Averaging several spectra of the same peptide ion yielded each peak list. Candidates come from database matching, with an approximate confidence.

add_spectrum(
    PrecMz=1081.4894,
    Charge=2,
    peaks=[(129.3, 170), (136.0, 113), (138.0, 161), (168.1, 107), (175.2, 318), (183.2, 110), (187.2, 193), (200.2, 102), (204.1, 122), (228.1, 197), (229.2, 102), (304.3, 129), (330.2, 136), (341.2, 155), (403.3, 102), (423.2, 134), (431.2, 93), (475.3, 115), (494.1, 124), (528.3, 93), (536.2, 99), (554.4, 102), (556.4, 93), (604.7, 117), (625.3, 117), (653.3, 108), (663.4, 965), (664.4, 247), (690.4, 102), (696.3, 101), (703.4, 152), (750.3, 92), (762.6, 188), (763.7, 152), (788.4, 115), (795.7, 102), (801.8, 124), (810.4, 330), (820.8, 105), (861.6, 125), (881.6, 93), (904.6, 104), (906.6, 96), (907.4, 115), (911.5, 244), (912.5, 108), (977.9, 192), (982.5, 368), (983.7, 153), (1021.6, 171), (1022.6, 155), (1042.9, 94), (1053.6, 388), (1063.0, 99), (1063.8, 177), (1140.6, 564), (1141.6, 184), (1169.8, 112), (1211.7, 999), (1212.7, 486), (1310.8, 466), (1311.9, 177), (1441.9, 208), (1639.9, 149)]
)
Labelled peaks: y1 +R (175.2); y2 +E (304.3); y3 +V (403.3); y5 +PY (663.4); y6 +F (810.4); y7 +T (911.5); y8 +A (982.5); y9 +A (1053.6); y10 +S (1140.6); y11 +A (1211.7); y12 +V (1310.8); y13 +M (1441.9); b3 +GVA (228.1); b7-H2O (703.4); a2 (129.3); a3 (200.2); a5 (431.2); immonium Y (136.0); y5 isotope (664.4); y7 isotope (912.5); y8 isotope (983.7); y10 isotope (1141.6); y11 isotope (1212.7); y12 isotope (1311.9)
Ranking: {"GVAAC[Carbamidomethyl]DM[Oxidation]MVASAATFPYVER": "95%", "GVAAC[Carbamidomethyl]DMM[Oxidation]VASAATFPYVER": "5%"}
Too few site-determining ions to place the modification firmly.
Modifications: carbamidomethylation on C5 and oxidation on M7
Elemental formula: C92H144N24O30S3
Monoisotopic mass: 2160.9642 Da
Intensity explained: 59%
Bonds covered: 13 of 19
Order taken from the database: G1-A3, A4-M7, P16-Y17

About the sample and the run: The material is from Zea mays. Peptides were fragmented with HCD. Fragment tolerance: 0.5 m/z.